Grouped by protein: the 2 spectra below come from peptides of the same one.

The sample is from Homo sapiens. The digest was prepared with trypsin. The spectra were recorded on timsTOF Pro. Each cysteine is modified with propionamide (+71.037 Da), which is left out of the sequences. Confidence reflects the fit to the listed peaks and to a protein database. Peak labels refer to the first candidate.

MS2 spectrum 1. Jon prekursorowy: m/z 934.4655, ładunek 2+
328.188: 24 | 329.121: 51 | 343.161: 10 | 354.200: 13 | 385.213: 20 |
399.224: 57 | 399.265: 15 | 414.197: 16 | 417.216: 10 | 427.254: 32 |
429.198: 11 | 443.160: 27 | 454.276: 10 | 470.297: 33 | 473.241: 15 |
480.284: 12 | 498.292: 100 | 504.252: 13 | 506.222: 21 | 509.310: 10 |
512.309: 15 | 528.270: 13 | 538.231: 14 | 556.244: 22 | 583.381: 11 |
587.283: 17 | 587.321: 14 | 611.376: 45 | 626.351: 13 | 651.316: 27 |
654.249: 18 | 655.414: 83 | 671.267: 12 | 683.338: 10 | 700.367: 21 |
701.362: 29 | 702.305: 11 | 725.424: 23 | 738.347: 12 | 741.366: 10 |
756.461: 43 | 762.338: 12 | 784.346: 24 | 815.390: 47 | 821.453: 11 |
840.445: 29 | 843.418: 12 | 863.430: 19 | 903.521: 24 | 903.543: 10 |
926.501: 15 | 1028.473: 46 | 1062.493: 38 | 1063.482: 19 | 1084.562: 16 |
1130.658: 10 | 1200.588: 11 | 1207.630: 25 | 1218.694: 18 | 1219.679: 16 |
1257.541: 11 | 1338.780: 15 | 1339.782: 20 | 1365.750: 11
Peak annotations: 329.121 [y2]; 443.160 [y3]; 556.244 [y4]; 671.267 [y5]; 784.346 [y6]; 1028.473 [y8]; 1257.541 [y10]; 328.188 [b3]; 427.254 [b4]; 498.292 [b5]; 611.376 [b6]; 725.424 [b7]; 840.445 [b8]; 1084.562 [b10]; 538.231 [y4-H2O]; 654.249 [y5-NH3]; 480.284 [b5-H2O]; 470.297 [a5]; 583.381 [a6]; 343.161 [IND internal]; 399.224 [DIVA internal]; 414.197 [AIND internal]; 473.241 [DPFI internal]; 506.222 [DLNY internal]; 700.367 [PFIDLN internal]
Peptide matches: {"VDIVAINDPFIDLNYM[+15.9949]": "99%"}

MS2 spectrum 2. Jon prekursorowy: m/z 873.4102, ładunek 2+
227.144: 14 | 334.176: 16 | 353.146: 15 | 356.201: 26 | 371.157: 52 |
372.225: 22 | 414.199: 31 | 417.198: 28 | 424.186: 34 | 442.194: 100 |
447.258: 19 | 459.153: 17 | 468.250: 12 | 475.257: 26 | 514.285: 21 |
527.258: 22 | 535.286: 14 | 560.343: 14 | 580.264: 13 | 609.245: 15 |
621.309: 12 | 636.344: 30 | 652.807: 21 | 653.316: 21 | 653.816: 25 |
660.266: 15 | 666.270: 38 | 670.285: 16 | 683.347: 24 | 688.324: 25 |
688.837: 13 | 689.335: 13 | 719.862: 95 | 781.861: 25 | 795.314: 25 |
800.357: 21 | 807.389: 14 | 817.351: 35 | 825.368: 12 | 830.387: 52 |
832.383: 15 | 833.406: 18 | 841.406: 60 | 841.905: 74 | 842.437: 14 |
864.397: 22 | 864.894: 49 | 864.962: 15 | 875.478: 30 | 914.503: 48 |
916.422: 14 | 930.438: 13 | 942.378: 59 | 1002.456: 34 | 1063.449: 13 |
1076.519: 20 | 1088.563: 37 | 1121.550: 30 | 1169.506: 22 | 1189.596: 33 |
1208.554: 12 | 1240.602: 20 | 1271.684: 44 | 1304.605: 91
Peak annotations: 527.258 [y4]; 683.347 [y6]; 830.387 [y7]; 1076.519 [y9]; 1304.605 [y11]; 652.807 [y11^2]; 688.324 [y12^2]; 371.157 [b4]; 442.194 [b5]; 670.285 [b7]; 817.351 [b8]; 916.422 [b9]; 1063.449 [b10]; 800.357 [b15^2]; 353.146 [b4-H2O]; 424.186 [b5-H2O]; 414.199 [a5]; 841.406 [p-CH4SO^2]; 864.397 [p-H2O^2]; 864.894 [p-NH3^2]; 841.905 [p-CH4SO^2+i]
Peptide matches: {"PSADAPMFVM[+15.9949]GVNHEK": "99%"}

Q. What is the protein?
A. Glyceraldehyde-3-phosphate dehydrogenase (GAPDH, P04406).

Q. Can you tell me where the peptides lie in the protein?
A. VDIVAINDPFIDLNYM (28-43), PSADAPMFVMGVNHEK (124-139).

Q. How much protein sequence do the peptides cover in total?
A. They cover 10% of the protein, 32 of its 335 residues.